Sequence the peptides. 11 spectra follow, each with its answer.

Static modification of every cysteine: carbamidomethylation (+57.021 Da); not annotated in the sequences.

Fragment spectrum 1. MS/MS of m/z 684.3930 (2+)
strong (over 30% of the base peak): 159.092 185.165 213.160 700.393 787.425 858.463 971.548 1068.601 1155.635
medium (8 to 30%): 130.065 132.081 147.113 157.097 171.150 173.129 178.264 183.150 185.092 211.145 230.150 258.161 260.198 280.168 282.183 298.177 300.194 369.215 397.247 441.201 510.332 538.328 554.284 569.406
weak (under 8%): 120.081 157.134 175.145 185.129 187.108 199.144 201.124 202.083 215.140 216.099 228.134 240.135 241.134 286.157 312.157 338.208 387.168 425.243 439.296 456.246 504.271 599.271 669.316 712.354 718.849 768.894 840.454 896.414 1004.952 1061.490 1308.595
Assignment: LVSPLASPVDEIK (high, 99%)
Mods: none | Intensity explained: 69% | Bond coverage: 9 of 12 | Protein: Protein ELYS (Ahctf1, Q8CJF7) | Observed mass: 1366.771 Da | Order not fixed by the main ion series: L1-V2, P8-V9, D10-E11
Explained peaks: y1 at 147.11; y2 at 260.20; y4 at 504.27; y6 at 700.39; y7 at 787.43; y8 at 858.46; y9 at 971.55; y10 at 1068.60; y11 at 1155.64; b2 at 213.16; b3 at 300.19; b4 at 397.25; b5 at 510.33; y8-H2O at 840.45; b3-H2O at 282.18; a2 at 185.17; SP-CO internal at 157.10; LA-CO internal at 157.13; PL-CO internal at 183.15; SP internal at 185.09; LA internal at 185.13; VS internal at 187.11; PL internal at 211.15; SPL-H2O internal at 280.17; SPL internal at 298.18; PVD internal at 312.16; SPLA internal at 369.22; PVDE internal at 441.20; PVDEI internal at 554.28

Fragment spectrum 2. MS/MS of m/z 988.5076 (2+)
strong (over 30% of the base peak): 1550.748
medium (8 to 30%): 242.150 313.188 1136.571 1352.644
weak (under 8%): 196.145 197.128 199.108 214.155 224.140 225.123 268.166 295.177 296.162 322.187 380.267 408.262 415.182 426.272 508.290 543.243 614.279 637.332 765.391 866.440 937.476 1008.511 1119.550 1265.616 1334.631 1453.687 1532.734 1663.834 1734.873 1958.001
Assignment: QLALPTSEQAATQESVFR (high, 99%)
Mods: none | Intensity explained: 95% | Bond coverage: 14 of 17 | Protein: Ribosome biogenesis protein NOP53 (Nop53, Q8BK35) | Observed mass: 1975.001 Da | Order not fixed by the main ion series: Q1-L2, S15-V16, F17-R18
Explained peaks: y2 at 322.19; y4 at 508.29; y5 at 637.33; y6 at 765.39; y7 at 866.44; y8 at 937.48; y9 at 1008.51; y10 at 1136.57; y11 at 1265.62; y12 at 1352.64; y13 at 1453.69; y14 at 1550.75; y15 at 1663.83; y16 at 1734.87; b2 at 242.15; b3 at 313.19; b4 at 426.27; y10-NH3 at 1119.55; y12-H2O at 1334.63; y14-H2O at 1532.73; b2-H2O at 224.14; b2-NH3 at 225.12; b3-H2O at 295.18; b3-NH3 at 296.16; b4-H2O at 408.26; a2 at 214.16; PT internal at 199.11; PTSE internal at 415.18; PTSEQ internal at 543.24; PTSEQA internal at 614.28

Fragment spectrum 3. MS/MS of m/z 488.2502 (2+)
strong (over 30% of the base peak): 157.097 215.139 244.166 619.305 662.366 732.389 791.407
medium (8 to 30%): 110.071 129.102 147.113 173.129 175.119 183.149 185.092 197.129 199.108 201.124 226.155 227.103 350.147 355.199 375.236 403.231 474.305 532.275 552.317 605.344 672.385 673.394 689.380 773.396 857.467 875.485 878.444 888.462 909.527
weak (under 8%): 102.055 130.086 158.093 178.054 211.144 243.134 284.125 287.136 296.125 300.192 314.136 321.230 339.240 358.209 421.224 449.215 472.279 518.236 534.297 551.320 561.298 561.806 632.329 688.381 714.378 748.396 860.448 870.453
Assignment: SPEGMVSLR (high, 99%)
Mods: none | Intensity explained: 41% | Bond coverage: 7 of 8 | Protein: Nucleolar protein 6 (Nol6, Q8R5K4) | Observed mass: 974.486 Da | Order not fixed by the main ion series: S7-L8
Explained peaks: y1 at 175.12; y3 at 375.24; y4 at 474.31; y5 at 605.34; y6 at 662.37; y7 at 791.41; y8 at 888.46; b2 at 185.09; b3 at 314.14; y1-NH3 at 158.09; y3-NH3 at 358.21; y7-H2O at 773.40; y8-H2O at 870.45; b3-H2O at 296.13; a2 at 157.10; PEG internal at 284.13; VSL internal at 300.19; E immonium at 102.06

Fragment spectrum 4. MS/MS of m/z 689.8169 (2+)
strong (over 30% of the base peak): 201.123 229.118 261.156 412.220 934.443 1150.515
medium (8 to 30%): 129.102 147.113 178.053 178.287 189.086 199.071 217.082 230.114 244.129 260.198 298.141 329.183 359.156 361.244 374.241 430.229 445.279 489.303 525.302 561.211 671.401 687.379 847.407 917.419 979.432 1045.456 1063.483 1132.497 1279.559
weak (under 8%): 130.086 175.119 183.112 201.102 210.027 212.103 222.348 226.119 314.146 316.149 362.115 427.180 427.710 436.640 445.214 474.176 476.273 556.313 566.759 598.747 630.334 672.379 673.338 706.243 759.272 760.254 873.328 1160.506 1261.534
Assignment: VESESCNQAINK (high, 99%)
Mods: only the fixed ones | Intensity explained: 67% | Bond coverage: 10 of 11 | Protein: Centromere protein U (Cenpu, Q8C4M7) | Observed mass: 1377.619 Da | Order not fixed by the main ion series: N7-Q8
Explained peaks: y1 at 147.11; y2 at 261.16; y3 at 374.24; y4 at 445.28; y6 at 687.38; y7 at 847.41; y8 at 934.44; y9 at 1063.48; y10 at 1150.52; y11 at 1279.56; b2 at 229.12; b3 at 316.15; y1-H2O at 129.10; y1-NH3 at 130.09; y2-NH3 at 244.13; y5-NH3 at 556.31; y8-NH3 at 917.42; y10-H2O at 1132.50; y10-H2O++ at 566.76; b3-H2O at 298.14; b4-H2O at 427.18; a2 at 201.12; ES-CO internal at 189.09; ES-H2O internal at 199.07; ES internal at 217.08; NQA internal at 314.15; SCN internal at 362.12; CNQA internal at 474.18

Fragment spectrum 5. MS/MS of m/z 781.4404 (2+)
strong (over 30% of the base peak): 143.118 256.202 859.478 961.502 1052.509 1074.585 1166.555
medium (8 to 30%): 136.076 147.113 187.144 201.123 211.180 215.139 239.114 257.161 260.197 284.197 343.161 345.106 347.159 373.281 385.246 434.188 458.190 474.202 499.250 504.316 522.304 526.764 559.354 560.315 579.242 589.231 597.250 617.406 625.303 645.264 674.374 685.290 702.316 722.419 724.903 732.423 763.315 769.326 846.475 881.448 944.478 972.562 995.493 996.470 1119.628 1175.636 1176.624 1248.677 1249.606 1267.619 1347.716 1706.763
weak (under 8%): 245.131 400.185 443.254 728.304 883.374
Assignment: LTVEFLHYVITAR (high, 99%)
Mods: none | Intensity explained: 20% | Bond coverage: 8 of 12 | Protein: Pescadillo homolog (Pes1, Q9EQ61) | Observed mass: 1560.866 Da | Order not fixed by the main ion series: V9-R13
Explained peaks: y5 at 559.35; y6 at 722.42; y7 at 859.48; y8 at 972.56; y9 at 1119.63; y9++ at 560.32; y10 at 1248.68; y11 at 1347.72; y11++ at 674.37; y12++ at 724.90; b2 at 215.14; b4 at 443.25; a2 at 187.14; Y immonium at 136.08

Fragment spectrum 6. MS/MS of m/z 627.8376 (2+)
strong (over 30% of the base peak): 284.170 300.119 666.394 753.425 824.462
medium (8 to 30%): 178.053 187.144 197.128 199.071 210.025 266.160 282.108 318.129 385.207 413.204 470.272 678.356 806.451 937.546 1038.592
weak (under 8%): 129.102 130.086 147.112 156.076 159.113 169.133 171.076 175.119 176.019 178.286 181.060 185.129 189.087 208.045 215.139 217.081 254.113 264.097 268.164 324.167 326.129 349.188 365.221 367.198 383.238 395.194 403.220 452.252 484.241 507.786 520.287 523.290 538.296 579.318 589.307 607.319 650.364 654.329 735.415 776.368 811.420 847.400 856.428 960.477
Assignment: ESTIASPVSVHK (high, 99%)
Mods: none | Intensity explained: 71% | Bond coverage: 9 of 11 | Protein: RNA-binding protein 28 (Rbm28, Q8CGC6) | Observed mass: 1253.661 Da | Order not fixed by the main ion series: E1-S2, P7-V8
Explained peaks: y1 at 147.11; y2 at 284.17; y3 at 383.24; y4 at 470.27; y6 at 666.39; y7 at 753.43; y8 at 824.46; y9 at 937.55; y10 at 1038.59; b2 at 217.08; b3 at 318.13; y1-H2O at 129.10; y1-NH3 at 130.09; y2-H2O at 266.16; y7-H2O at 735.42; y8-H2O at 806.45; b2-H2O at 199.07; b3-H2O at 300.12; b4-H2O at 413.20; b5-H2O at 484.24; a2 at 189.09; PV-CO internal at 169.13; IA internal at 185.13; TI-CO internal at 187.14; PV internal at 197.13; TI internal at 215.14; SVH internal at 324.17; PVSVH internal at 520.29

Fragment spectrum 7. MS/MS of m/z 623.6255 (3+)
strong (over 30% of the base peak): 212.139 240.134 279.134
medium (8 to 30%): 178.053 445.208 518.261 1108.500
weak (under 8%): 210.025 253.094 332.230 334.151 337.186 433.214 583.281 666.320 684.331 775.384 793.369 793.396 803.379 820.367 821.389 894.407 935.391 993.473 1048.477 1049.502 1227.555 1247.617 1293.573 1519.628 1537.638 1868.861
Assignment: EARPETHLDEDEDGKK (fairly high, 90%)
Mods: none | Intensity explained: 14% | Bond coverage: 7 of 15 | Protein: DNA (cytosine-5)-methyltransferase 1 (Dnmt1, P13864) | Observed mass: 1867.855 Da | Order not fixed by the main ion series: E1-E5, E10-D11, E12-D13, G14-K16
Explained peaks: y3 at 332.23; y7 at 820.37; y8 at 935.39; y9 at 1048.48; b5 at 583.28; b6 at 684.33; b7 at 821.39; b9 at 1049.50; b11 at 1293.57; b13 at 1537.64; b6-H2O at 666.32; b6-NH3++ at 334.15; b7-H2O at 803.38; b13-H2O at 1519.63; a7 at 793.40; p at 1868.86

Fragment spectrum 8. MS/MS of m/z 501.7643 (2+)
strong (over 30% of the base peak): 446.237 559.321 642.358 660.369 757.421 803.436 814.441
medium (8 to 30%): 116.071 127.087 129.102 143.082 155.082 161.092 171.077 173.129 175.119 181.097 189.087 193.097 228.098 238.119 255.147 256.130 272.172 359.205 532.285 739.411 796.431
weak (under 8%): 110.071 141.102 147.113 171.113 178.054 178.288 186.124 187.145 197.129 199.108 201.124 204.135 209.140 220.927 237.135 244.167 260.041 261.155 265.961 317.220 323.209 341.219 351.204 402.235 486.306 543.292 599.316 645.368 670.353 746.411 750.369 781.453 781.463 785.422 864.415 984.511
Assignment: STGPTLSSPR (high, 99%)
Mods: none | Intensity explained: 72% | Bond coverage: 8 of 9 | Protein: E3 ubiquitin-protein ligase UHRF1 (Uhrf1, Q8VDF2) | Observed mass: 1001.514 Da | Order not fixed by the main ion series: S1-T2
Explained peaks: y1 at 175.12; y2 at 272.17; y3 at 359.21; y4 at 446.24; y5 at 559.32; y6 at 660.37; y7 at 757.42; y8 at 814.44; b2 at 189.09; y2-NH3 at 255.15; y6-H2O at 642.36; y7-H2O at 739.41; y8-H2O at 796.43; b2-H2O at 171.08; b3-H2O at 228.10; a2 at 161.09; GP-CO internal at 127.09; GP internal at 155.08; PT-CO internal at 171.11; LS-CO internal at 173.13; PT-H2O internal at 181.10; PT internal at 199.11; LS internal at 201.12; TGP-H2O internal at 238.12; TGP internal at 256.13

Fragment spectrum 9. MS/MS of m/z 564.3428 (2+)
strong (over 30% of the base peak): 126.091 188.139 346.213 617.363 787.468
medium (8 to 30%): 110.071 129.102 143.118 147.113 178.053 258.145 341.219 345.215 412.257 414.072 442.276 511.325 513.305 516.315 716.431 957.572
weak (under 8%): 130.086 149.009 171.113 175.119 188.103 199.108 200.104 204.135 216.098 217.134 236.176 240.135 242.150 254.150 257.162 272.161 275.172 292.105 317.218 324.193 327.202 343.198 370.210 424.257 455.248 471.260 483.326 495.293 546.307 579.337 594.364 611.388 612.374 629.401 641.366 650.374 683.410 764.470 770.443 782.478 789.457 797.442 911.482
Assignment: QVLAVVTIER (fairly high, 85%) or QVLAVTVIER (very low, 5%)
The peaks leave doubt about the order of one residue pair.
Mods: none | Intensity explained: 34% | Bond coverage: 4 of 9 | Observed mass: 1126.671 Da | Order not fixed by the main ion series: Q1-L3, V6-E9
Explained peaks (first sequence): y1 at 175.12; y5 at 617.36; y6 at 716.43; y7 at 787.47; b3 at 341.22; b4 at 412.26; b5 at 511.33; y7-NH3 at 770.44; b3-NH3 at 324.19; a5 at 483.33

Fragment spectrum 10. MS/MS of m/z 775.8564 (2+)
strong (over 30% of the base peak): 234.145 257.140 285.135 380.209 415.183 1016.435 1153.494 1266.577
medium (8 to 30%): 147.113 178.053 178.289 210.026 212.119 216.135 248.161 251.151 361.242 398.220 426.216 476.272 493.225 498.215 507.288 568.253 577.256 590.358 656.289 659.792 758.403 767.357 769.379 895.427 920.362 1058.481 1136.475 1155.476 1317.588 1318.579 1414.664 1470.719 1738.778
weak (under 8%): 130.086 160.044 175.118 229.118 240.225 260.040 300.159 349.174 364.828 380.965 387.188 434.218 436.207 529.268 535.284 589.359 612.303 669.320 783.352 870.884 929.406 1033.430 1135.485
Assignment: HFIHSCLYGSDSK (high, 99%)
Mods: only the fixed ones | Intensity explained: 67% | Bond coverage: 11 of 12 | Protein: U3 small nucleolar RNA-associated protein NOL7 (Nol7, Q9D7Z3) | Observed mass: 1549.698 Da | Order not fixed by the main ion series: H1-F2
Explained peaks: y1 at 147.11; y2 at 234.15; y3 at 349.17; y4 at 436.21; y5 at 493.23; y6 at 656.29; y7 at 769.38; y8 at 929.41; y9 at 1016.44; y10 at 1153.49; y10++ at 577.26; y11 at 1266.58; b2 at 285.14; b3 at 398.22; b4 at 535.28; b7 at 895.43; b8 at 1058.48; b11 at 1317.59; y1-NH3 at 130.09; y2-H2O at 216.14; y10-H2O at 1135.49; y10-NH3 at 1136.48; y10-H2O++ at 568.25; b3-H2O at 380.21; a2 at 257.14; a4 at 507.29; p-NH3++ at 767.36; IH internal at 251.15; IHSC internal at 498.22

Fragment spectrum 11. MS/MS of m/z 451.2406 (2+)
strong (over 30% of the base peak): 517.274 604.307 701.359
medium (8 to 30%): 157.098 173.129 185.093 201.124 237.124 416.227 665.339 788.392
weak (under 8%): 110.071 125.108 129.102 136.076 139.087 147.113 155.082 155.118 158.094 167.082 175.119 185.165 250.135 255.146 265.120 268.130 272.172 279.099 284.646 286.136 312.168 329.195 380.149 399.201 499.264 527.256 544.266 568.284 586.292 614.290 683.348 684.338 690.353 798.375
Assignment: LSPSTSGPR (high, 99%)
Mods: none | Intensity explained: 82% | Bond coverage: 8 of 8 | Protein: Putative helicase MOV-10 (Mov10, P23249) | Observed mass: 900.467 Da | Order not fixed by the main ion series: none
Explained peaks: y1 at 175.12; y2 at 272.17; y3 at 329.20; y4 at 416.23; y5 at 517.27; y6 at 604.31; y7 at 701.36; y8 at 788.39; b2 at 201.12; y1-NH3 at 158.09; y2-NH3 at 255.15; y3-NH3 at 312.17; y4-NH3 at 399.20; y5-H2O at 499.26; y5-H2O++ at 250.14; y6-H2O at 586.29; y7-H2O at 683.35; y7-NH3 at 684.34; a2 at 173.13; GP internal at 155.08; SP-CO internal at 157.10; SP-H2O internal at 167.08; SP internal at 185.09

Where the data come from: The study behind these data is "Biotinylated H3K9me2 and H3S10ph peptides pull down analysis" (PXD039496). The sample was prepared from Mus musculus. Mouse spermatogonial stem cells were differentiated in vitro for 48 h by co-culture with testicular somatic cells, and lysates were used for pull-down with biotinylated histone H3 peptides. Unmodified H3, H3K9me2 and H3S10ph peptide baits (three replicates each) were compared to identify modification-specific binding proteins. Cleavage enzyme: trypsin. Data acquired on Orbitrap Fusion Lumos. Peaks come from MaxQuant's processed lists, in which most multiply charged fragments are given as 1+.